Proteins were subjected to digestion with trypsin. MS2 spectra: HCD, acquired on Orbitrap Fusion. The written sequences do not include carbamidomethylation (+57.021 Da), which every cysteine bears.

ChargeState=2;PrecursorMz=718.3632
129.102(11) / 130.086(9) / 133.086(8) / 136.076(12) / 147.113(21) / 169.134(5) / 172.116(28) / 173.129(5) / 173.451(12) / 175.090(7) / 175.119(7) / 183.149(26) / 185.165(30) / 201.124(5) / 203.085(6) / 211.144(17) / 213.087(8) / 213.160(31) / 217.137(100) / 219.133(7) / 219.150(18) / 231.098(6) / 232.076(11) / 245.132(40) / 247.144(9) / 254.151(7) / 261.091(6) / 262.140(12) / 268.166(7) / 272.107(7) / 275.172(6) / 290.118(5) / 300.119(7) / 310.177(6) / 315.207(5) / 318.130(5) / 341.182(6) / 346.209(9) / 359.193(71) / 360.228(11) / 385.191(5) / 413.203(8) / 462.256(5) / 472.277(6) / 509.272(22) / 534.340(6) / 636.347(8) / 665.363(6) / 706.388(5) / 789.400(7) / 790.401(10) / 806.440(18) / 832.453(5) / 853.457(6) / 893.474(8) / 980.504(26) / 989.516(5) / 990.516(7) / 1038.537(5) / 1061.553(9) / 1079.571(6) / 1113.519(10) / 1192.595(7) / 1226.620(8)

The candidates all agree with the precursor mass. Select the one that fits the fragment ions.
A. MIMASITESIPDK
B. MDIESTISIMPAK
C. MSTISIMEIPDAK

A fits best. b and y ions matched to peaks: 7 for A, 2 for B and 1 for C.

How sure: 0.99
Fragment matches:
* 217.137 = a2
* 359.193 = y3
* 245.132 = b2
* 147.113 = y1
* 262.140 = y2
* 129.102 = y1-H2O
* 130.086 = y1-NH3
* 413.203 = int SIPD
* 300.119 = int TES-H2O
* 272.107 = int MAS-H2O
* 789.400 = y7
* 472.277 = y4
* 341.182 = y3-H2O
* 290.118 = int MAS
* 318.130 = int TES
* 989.516 = y9